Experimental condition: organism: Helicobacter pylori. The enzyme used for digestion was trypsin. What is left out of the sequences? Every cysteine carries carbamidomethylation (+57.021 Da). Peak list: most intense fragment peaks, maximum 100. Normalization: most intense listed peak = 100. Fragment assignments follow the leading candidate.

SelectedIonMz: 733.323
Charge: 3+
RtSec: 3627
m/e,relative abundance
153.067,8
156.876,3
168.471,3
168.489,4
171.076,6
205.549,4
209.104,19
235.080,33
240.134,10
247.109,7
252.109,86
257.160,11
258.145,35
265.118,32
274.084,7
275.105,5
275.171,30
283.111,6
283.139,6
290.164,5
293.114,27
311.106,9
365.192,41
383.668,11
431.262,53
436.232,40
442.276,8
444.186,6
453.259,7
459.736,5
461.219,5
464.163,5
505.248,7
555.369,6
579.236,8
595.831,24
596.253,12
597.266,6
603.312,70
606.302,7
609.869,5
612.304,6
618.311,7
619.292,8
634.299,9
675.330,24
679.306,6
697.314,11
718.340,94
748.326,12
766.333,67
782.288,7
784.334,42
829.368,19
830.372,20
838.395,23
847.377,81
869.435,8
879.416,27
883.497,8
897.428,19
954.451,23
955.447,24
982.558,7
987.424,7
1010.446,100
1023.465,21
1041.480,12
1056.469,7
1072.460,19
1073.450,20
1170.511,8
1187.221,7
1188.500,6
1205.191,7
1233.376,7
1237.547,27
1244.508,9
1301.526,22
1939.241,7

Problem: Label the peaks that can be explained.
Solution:
ion	m/z
y2 +QK	275.17
y4 +GV	431.26
y6 +GD	603.31
y7 +D	718.34
y8 +E	847.38
y9 +Y	1010.45
y10 2+ +M(ox)	579.24
y11 +S	1244.51
y12 +G	1301.53
b2 +NH	252.11
b3 +L	365.19
b4 +A	436.23
b5 +C	596.25
b6 +T	697.31
b7 +S	784.33
b8 +L	897.43
b9 +G	954.45
b10 +S	1041.48
b11 +M(ox)	1188.50
y2-H2O	257.16
y2-NH3	258.15
y8-H2O	829.37
b2-NH3	235.08
b6-H2O	679.31
b7-H2O	766.33
b7-H2O 2+	383.67
b8-H2O	879.42
b10-H2O	1023.47
b11-H2O	1170.51
a8	869.44
int YE-CO	265.12
int YE-H2O	275.11
int M(ox)Y-CO	283.11
int YE	293.11
int M(ox)Y	311.11
b9 iso1	955.45

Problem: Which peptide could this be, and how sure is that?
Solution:
  NHLACTSLGSM(ox)YEDGDGVQK, 99%

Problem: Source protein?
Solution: Beta-lactamase (BB413_02050, A0A2A6XF21, Helicobacter pylori), residues 95 to 114 (other genes whose proteins hold it: 2).

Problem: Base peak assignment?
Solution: The annotation at m/z 1010.446 is y9, which stands for the last 9 residues (YEDGDGVQK), charge 1+.

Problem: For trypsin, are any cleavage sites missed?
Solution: Missed cleavages: none.

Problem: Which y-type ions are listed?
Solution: y2, y4, y6, y7, y8, y9, y10, y11 and y12.